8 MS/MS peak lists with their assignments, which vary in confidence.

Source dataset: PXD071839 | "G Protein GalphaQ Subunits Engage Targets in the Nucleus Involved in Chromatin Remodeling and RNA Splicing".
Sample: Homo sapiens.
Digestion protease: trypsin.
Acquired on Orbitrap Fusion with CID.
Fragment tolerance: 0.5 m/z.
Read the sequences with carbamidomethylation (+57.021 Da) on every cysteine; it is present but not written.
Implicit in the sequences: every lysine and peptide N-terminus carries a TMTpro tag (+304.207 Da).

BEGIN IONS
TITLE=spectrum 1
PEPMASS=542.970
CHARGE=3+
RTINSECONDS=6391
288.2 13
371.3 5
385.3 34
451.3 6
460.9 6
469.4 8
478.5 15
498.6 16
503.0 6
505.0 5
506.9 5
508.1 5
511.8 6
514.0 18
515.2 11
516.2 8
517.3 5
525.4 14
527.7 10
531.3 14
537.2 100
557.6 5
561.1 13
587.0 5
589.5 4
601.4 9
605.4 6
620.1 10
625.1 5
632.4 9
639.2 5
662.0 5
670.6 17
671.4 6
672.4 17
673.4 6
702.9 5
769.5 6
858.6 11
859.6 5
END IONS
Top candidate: IVN[Deamidated]HWASPELR 99%
Theoretical neutral mass: 1625.8850 Da
Source protein: Protein transport protein Sec16A (SEC16A, O15027)
Species: Homo sapiens
Fragment assignments:
y2: 288.2
y5: 601.4
y6: 672.4
y7: 858.6
y8²⁺: 498.6
y10²⁺: 605.4
b3: 632.4
b4: 769.5
b4²⁺: 385.3
b5²⁺: 478.5
b6²⁺: 514.0
b7²⁺: 557.6
b9²⁺: 670.6
p-H2O³⁺: 537.2
y6 iso1: 673.4
y7 iso1: 859.6

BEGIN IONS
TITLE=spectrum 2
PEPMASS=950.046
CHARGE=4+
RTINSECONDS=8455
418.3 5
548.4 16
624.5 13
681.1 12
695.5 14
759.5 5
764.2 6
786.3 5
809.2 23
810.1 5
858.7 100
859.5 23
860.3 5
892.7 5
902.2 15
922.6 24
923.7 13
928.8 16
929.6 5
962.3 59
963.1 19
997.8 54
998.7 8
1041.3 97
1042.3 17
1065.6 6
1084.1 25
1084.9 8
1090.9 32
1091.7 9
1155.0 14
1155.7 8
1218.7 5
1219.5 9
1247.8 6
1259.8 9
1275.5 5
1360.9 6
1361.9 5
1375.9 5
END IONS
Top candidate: LPMLYPEVIQQVSAPVVTSTTQEKPK selected as M+1 80%
Fragment assignments:
y2: 548.4
y12²⁺: 962.3
y13²⁺: 997.8
y14²⁺: 1041.3
y15²⁺: 1090.9
y16²⁺: 1155.0
y17²⁺: 1218.7
y18²⁺: 1275.5
b1: 418.3
b4: 759.5
b5: 922.6
b8: 1247.8
b8²⁺: 624.5
b9: 1360.9
b9²⁺: 681.1
b11²⁺: 809.2
b12²⁺: 858.7
b13²⁺: 902.2
y4-H2O: 1091.7
b14-H2O²⁺: 928.8
b5 iso1: 923.7
b9 iso1: 1361.9

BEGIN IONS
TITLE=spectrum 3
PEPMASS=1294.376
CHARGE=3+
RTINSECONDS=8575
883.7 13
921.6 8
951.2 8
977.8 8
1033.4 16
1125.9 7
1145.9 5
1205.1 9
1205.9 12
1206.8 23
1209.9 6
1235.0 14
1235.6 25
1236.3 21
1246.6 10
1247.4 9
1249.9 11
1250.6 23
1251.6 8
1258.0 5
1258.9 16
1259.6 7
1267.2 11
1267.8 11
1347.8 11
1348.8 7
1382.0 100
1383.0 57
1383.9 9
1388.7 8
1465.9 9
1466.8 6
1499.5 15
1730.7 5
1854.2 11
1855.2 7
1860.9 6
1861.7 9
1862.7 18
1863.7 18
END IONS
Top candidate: VQALEEANNDLENKIQDWYDKK selected as M+1 55%; or VQALEEANNDLEN[Deamidated]KIQDWYDKK 5%
The extra dalton could be deamidation or an isotope peak.
Fragment assignments, taking the likeliest candidate:
y2: 883.7
y5: 1347.8
y10²⁺: 1125.9
y12²⁺: 1246.6
b10: 1388.7
b15²⁺: 1145.9
b16²⁺: 1209.9
b17²⁺: 1267.2
b20²⁺: 1499.5
y5 iso1: 1348.8

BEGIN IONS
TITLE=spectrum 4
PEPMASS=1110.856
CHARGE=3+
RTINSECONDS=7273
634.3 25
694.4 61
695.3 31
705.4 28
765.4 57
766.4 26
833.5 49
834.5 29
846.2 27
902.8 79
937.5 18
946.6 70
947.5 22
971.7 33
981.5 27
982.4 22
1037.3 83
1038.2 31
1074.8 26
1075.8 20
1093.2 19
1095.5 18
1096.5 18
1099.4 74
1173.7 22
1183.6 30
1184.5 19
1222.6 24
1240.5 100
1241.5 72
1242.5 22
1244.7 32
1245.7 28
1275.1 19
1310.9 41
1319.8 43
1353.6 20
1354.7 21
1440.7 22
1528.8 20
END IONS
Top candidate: ESLAQGPDAATTDELSSLGSDSEAN[Deamidated]GFAER 80%
Fragment assignments:
y6: 694.4
y7: 765.4
y9: 981.5
y10: 1096.5
y11: 1183.6
y12: 1240.5
y13: 1353.6
y14: 1440.7
b3: 634.3
b4: 705.4
b5: 833.5
b9: 1173.7
b10: 1244.7
b15²⁺: 902.8
b19²⁺: 1074.8
y12-H2O: 1222.6
b18-H2O²⁺: 1037.3
y6 iso1: 695.3
y7 iso1: 766.4
b5 iso1: 834.5
y11 iso1: 1184.5
y12 iso1: 1241.5
b10 iso1: 1245.7
y13 iso1: 1354.7

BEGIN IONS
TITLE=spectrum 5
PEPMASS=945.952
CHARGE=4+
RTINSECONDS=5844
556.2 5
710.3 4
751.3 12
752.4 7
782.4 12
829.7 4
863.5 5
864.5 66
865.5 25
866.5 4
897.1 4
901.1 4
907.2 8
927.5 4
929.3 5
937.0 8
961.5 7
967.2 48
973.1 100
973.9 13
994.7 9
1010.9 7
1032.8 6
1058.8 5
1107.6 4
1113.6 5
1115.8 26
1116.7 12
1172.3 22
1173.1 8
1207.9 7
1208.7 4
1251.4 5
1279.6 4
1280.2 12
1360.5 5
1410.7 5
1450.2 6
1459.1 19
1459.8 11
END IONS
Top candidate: SETEIPTCGSALNQTTESSQ[Deamidated]SFVAVHHSEEGR 20%; or SETEIPTCGSALNQTTESSQSFVAVHHSEEGR selected as M+1 20%; or SETEIPTCGSALN[Deamidated]QTTESSQSFVAVHHSEEGR 15%; or SETEIPTCGSALNQ[Deamidated]TTESSQSFVAVHHSEEGR 10%
Fragment assignments, taking the likeliest candidate:
y15²⁺: 829.7
y18²⁺: 994.7
y20²⁺: 1115.8
y21²⁺: 1172.3
y21³⁺: 782.4
y24²⁺: 1280.2
y25²⁺: 1360.5
y25³⁺: 907.2
y26²⁺: 1410.7
y27²⁺: 1459.1
y27³⁺: 973.1
y28³⁺: 1010.9
b4: 751.3
b5: 864.5
b6: 961.5
b9: 1279.6
y27-H2O²⁺: 1450.2
y27-H2O³⁺: 967.2
b4 iso1: 752.4
b5 iso1: 865.5

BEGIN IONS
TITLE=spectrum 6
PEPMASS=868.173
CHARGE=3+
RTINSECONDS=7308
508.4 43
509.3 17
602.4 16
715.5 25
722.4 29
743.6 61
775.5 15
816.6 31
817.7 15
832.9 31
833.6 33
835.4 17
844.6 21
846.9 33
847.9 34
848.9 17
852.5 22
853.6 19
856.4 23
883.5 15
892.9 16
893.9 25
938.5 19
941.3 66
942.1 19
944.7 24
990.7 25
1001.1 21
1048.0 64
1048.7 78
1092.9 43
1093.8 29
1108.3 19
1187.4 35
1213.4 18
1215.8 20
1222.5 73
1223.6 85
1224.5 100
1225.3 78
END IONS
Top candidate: IALITVSDKDTDVN[Deamidated]GK 98%
Theoretical neutral mass: 2601.5047 Da
Source protein: Protocadherin-9 (PCDH9, Q9HC56)
Species: Homo sapiens
Fragment assignments:
y2: 508.4
y4: 722.4
y6: 938.5
y8²⁺: 743.6
y10²⁺: 844.6
y11²⁺: 893.9
y12²⁺: 944.7
y13²⁺: 1001.1
y15²⁺: 1092.9
b3: 602.4
b4: 715.5
b5: 816.6
b9²⁺: 775.5
b10²⁺: 832.9
b11²⁺: 883.5
b12²⁺: 941.3
b13²⁺: 990.7
b14²⁺: 1048.0
y2 iso1: 509.3
b5 iso1: 817.7

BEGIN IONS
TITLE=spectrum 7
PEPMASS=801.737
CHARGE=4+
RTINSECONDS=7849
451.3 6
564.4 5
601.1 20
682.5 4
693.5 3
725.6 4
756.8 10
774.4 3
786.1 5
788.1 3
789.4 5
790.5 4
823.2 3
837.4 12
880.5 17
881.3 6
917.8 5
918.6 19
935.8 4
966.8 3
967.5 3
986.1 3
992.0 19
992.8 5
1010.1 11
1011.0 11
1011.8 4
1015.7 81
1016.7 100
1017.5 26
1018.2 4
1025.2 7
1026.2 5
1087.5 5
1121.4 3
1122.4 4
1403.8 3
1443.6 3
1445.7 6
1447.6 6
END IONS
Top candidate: QQLELLEEDKKELELK selected as M+2 70%; or Q[Deamidated]QLELLEEDKKELELK selected as M+1 15%; or QQ[Deamidated]LELLEEDKKELELK selected as M+1 15%
The extra dalton could be deamidation or an isotope peak.
Source protein: Shootin-1 (SHTN1, A0MZ66)
Species: Homo sapiens
Fragment assignments, taking the likeliest candidate:
y1: 451.3
y2: 564.4
y3: 693.5
b11³⁺: 756.8
b13³⁺: 837.4
b14³⁺: 880.5
y4-NH3: 789.4

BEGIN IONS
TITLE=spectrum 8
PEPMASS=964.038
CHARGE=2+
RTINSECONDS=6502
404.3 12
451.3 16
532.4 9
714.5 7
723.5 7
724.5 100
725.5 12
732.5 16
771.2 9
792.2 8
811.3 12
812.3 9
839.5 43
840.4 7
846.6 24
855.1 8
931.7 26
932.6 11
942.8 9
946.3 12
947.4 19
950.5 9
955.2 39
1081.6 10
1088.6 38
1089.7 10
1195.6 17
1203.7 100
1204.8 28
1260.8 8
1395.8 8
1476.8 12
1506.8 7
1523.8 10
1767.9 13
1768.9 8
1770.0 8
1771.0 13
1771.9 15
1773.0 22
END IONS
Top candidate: VQSLNIEN[Deamidated]GSEK 99%
Theoretical neutral mass: 1926.0555 Da
Source protein: Thyroid receptor-interacting protein 11 (TRIP11, Q15643)
Species: Homo sapiens
Fragment assignments:
y1: 451.3
y4: 724.5
y5: 839.5
y7: 1081.6
y8: 1195.6
y10: 1395.8
y11: 1523.8
b1: 404.3
b2: 532.4
b4: 732.5
b5: 846.6
b7: 1088.6
b8: 1203.7
b9: 1260.8
b11: 1476.8
y6-H2O: 950.5
y11-NH3: 1506.8
b4-H2O: 714.5
p-H2O²⁺: 955.2
y4 iso1: 725.5
y5 iso1: 840.4
b7 iso1: 1089.7
b8 iso1: 1204.8